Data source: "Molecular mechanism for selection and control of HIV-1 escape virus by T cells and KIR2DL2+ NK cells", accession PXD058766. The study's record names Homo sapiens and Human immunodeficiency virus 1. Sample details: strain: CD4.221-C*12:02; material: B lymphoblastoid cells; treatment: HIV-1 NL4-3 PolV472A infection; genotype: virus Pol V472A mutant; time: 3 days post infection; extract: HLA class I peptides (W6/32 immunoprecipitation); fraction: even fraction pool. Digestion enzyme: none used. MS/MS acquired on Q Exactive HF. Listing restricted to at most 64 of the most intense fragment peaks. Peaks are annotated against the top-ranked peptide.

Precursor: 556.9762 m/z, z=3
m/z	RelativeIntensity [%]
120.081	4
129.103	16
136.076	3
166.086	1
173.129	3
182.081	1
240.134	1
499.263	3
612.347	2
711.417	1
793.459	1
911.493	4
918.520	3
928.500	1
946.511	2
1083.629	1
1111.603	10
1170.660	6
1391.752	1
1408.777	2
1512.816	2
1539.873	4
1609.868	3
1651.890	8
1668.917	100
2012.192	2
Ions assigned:
y10 1170.66
y13 +NID 1512.82
b4 499.26
b5 +L 612.35
b6 +V 711.42
b12 1408.78
b12-NH3 1391.75
parent 1668.92
Peptide call: RNIDLVAQRGERLE
Assignment confidence: probable, 90%
Precursor error: +0.0 ppm
Protein: Vesicle-associated membrane protein 7 (VAMP7, P51809)
Protein's organism: Homo sapiens
Stretches of unproven order: N2-D4, A7-R12, L13-E14